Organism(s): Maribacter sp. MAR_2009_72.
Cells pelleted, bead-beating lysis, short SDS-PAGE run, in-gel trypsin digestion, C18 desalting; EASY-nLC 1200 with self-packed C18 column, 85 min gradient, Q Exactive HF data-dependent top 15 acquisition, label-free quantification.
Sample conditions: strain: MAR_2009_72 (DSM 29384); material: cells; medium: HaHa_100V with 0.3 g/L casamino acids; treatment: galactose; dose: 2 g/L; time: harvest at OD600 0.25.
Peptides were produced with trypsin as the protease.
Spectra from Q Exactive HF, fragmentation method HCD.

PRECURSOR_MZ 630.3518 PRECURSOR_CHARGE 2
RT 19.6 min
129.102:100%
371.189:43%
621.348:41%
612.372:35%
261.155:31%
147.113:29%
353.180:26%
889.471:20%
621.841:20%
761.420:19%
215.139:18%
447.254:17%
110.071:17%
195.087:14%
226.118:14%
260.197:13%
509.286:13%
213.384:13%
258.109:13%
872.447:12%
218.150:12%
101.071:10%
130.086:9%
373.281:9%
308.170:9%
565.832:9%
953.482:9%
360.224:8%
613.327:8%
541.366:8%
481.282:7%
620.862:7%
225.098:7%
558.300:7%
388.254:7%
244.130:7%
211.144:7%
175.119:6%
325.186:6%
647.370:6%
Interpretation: ELKQNSISVNK (0.99)
Formula: C53H94N16O19
Precursor mass error: +0.7 ppm
Intensity explained: 58%
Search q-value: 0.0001
Observed mass: 1258.689 Da
Stretches of unproven order: S6-I7
Fragment matches: 101.07 (Imm-Q), 129.10 (y1-H2O), 130.09 (y1-NH3), 147.11 (y1), 215.14 (a2), 244.13 (y2-NH3), 261.16 (y2), 360.22 (y3), 447.25 (y4), 481.28 (b4-H2O), 509.29 (y9²⁺), 565.83 (y10²⁺), 613.33 (b5), 621.35 (p-H2O²⁺), 621.84 (p-NH3²⁺), 647.37 (y6), 761.42 (y7), 872.45 (y8-NH3), 889.47 (y8)